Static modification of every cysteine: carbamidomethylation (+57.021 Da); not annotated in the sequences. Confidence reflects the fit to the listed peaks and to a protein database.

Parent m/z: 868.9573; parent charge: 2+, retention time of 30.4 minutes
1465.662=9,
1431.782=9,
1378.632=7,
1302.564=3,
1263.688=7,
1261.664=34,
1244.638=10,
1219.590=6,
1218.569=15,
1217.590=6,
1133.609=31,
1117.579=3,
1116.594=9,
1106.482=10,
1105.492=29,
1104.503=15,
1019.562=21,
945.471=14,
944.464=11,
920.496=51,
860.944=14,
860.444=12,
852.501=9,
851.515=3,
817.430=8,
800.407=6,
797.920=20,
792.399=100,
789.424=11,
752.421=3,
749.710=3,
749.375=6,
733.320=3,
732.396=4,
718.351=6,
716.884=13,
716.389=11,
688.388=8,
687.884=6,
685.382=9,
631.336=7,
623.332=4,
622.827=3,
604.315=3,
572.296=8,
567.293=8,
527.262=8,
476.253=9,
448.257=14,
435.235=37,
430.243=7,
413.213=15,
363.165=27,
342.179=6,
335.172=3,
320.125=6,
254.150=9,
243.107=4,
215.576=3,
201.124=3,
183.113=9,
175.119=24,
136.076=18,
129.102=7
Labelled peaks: y1 175.119; y5 567.293; y7 792.399; y8 920.496; y9 1019.562; y10 1133.609; y11 1261.664; y11^2+ 631.336; y12^2+ 687.884; y13 1431.782; y13^2+ 716.389; y14^2+ 797.920; b4 363.165; b5 476.253; b6 604.315; b7 718.351; b8 817.430; y10-17 1116.594; y11-17 1244.638; y11-17^2+ 622.827; b8-17 800.407; a4 335.172; a5 448.257; a8 789.424; p-17^2+ 860.444; internal-QNV 342.179; internal-GIQN 413.213; imm. Y 136.076; y11-17^2+ 13C 623.332; y12^2+ 13C 688.388; p-17^2+ 13C 860.944
Ranking:
1) AAYGIQNVKPQSYAAR - 99%
Calculated monoisotopic mass: 1735.9006 Da | Explained intensity: 64% | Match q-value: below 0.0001 | From protein: UPF0182 protein FRAAL6027 (FRAAL6027, Q0RD23) | Position in protein: 329-344 | Protein's organism: Frankia alni | Precursor neutral mass: 1735.900 Da
Looks chimeric with: VTASCICGSDLHPYR (2+, m/z 868.40): b2 201.124; y3 435.235; y4 572.296; y5 685.382; y8 944.464

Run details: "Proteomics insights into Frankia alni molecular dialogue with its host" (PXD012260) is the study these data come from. In terms of species, the sample is from Frankia alni ACN14a. Proteins briefly run into SDS-PAGE, excised as a single band, trypsin-digested; peptides analysed by nanoLC-MS/MS on a Q Exactive HF. Sample conditions: strain: ACN14a. The protein sample was treated with trypsin for digestion.